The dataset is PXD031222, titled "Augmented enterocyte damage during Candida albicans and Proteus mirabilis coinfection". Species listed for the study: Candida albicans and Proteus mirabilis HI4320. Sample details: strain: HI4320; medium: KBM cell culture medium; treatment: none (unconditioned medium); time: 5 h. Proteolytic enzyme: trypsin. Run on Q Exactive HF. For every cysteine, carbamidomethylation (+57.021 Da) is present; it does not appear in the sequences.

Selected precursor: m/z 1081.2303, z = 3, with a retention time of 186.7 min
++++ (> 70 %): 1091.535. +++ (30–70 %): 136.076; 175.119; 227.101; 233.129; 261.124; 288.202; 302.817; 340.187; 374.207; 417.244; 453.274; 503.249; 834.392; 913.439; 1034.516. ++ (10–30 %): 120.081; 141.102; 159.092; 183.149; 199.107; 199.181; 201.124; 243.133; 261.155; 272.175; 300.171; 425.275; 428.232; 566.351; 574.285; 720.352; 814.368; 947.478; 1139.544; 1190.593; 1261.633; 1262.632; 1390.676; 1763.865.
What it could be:
1. LWQQEEVPELILPYLEAVGSLNTSDELR	99%
PTMs: none
Calculated monoisotopic mass: 3240.6554 Da
Precursor error: +4.2 ppm
Species: Proteus mirabilis
Neutral mass: 3240.669 Da
Residues the ladder does not order: L1-W2, Q4-E6, P8-E9, P13-L15, T23-D25
Labelled peaks:
y10	1091.535
int(PY)	261.124
int(PY-28)	233.129
int(PE)	227.101
b7	913.439
y9	1034.516
int(PEL)	340.187
int(PYLE)	503.249
int(LPY)	374.207
y1	175.119
y3	417.244
y7	834.392
immonium Y	136.076
y2	288.202
y16	1763.865
y11	1190.593
int(PYLEA)	574.285
int(PELIL)	566.351
y8	947.478
y12 13C	1262.632
int(PE-28)	199.107
y6	720.352
b6	814.368
b2	300.171
immonium W	159.092
int(EL)	243.133
y12	1261.633
int(SL)	201.124
a2	272.175
y13	1390.676
b3	428.232
b9	1139.544